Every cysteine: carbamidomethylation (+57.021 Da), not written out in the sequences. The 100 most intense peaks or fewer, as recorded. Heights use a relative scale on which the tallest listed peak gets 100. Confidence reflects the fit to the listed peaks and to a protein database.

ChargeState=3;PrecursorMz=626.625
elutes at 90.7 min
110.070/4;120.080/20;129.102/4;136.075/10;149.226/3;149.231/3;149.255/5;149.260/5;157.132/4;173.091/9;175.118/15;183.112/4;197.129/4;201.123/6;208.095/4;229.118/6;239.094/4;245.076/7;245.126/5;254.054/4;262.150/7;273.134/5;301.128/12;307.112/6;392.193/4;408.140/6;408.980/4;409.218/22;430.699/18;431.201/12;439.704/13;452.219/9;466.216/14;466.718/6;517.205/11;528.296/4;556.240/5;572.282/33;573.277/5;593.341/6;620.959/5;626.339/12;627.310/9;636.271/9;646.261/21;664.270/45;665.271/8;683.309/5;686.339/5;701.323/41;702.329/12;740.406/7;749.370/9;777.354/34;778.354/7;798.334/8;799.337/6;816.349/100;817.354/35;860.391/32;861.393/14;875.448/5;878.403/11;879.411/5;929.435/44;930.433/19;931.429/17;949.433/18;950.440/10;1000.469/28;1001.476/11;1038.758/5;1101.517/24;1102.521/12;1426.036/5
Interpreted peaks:
immonium H: 110.070
immonium F: 120.080
immonium Y: 136.075
internal TA: 173.091
y1: 175.118
internal LD-CO: 201.123
internal LD: 229.118
internal DE: 245.076
y2-NH3: 245.126
y2: 262.150
a2: 273.134
b2: 301.128
y3-NH3: 392.193
internal DEY: 408.140
y3: 409.218
b7-H2O^2+: 430.699
b7-H2O^2+ isotope: 431.201
b7^2+: 439.704
b8-H2O^2+: 466.216
b8-H2O^2+ isotope: 466.718
b4: 517.205
y4: 572.282
a5: 636.271
b5-H2O: 646.261
b5: 664.270
b5 isotope: 665.271
y5-H2O: 683.309
y5: 701.323
y5 isotope: 702.329
b6: 777.354
b6 isotope: 778.354
y6-H2O: 798.334
y6-H2O isotope: 799.337
y6: 816.349
y6 isotope: 817.354
b7-H2O: 860.391
b7-H2O isotope: 861.393
b7: 878.403
b7 isotope: 879.411
y7: 929.435
y7 isotope: 930.433
y7 2nd isotope: 931.429
b8: 949.433
b8 isotope: 950.440
y8: 1000.469
y8 isotope: 1001.476
y9: 1101.517
y9 isotope: 1102.521
Call: HYESFLTALDEYFSR
Match confidence: 99%
Mods: none; Theoretical neutral mass: 1876.8632 Da; Share of listed intensity explained: 85%; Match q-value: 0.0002; Protein match: Archaeal Rqc2 homolog aRqcH (rqcH, A0A8T4H058); Neutral mass: 1876.853 Da; Order not shown by the fragments: H1-Y2, E3-S4

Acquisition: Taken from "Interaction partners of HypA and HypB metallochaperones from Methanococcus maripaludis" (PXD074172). The specimen is from Methanococcus maripaludis. The sample: material: Strep-Tactin affinity-purified protein complexes. Peptides were produced with trypsin as the protease. Mass spectrometer used: Orbitrap Fusion Lumos.